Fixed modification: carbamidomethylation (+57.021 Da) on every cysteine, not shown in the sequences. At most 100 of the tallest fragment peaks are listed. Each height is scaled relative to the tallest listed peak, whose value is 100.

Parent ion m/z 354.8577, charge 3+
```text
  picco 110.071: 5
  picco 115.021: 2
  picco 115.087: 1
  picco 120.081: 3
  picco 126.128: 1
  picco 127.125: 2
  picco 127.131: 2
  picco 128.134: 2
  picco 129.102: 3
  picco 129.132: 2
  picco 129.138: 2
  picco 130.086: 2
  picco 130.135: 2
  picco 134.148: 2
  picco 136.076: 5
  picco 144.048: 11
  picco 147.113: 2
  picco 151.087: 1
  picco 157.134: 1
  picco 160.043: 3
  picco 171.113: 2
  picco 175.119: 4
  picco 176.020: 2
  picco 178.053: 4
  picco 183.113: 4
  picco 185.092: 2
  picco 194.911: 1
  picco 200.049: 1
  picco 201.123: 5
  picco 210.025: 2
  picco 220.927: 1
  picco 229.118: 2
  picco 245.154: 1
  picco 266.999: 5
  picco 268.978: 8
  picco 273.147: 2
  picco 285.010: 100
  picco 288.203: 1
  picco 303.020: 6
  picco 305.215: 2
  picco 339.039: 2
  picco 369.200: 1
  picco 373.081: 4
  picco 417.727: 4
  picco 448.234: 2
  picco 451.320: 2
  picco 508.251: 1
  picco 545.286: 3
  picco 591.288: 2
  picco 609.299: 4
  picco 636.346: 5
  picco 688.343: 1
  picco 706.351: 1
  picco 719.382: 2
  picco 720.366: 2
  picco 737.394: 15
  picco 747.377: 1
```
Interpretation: LDPTGRFEK
Confidence: 99%
Calculated mass: 1061.5506 Da
Precursor error: +0.7 ppm
Matched intensity: 18%
Cleavages seen: 4 of 8
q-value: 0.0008
Residues the ladder does not order: L1-D2, G5-E8
Peaks accounted for: immonium F (120.081), y1-H2O (129.102), y1-NH3 (130.086), y1 (147.113), a2 (201.123), b2 (229.118), y6^2+ (369.200), y7^2+ (417.727), y5 (636.346), y6-H2O (719.382), y6-NH3 (720.366), y6 (737.394)

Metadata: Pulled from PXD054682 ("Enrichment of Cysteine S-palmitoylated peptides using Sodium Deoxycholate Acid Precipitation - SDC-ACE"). The study's record names Acyrthosiphon pisum and Mus musculus. Conditions of this sample: material: tissue membrane protein fraction (pooled TMT mix of six tissues); tmt channels: kidney, heart, brain, liver, brown adipose tissue, white adipose tissue (2 replicates each), tissue mixture; extract: SDC-ACE enriched de-palmitoylated peptides; method: TMTpro labelling, high pH RP fractionation, Orbitrap Exploris 480, HCD; fraction: high pH fraction 03. enzyme=trypsin. The fragments were produced by HCD.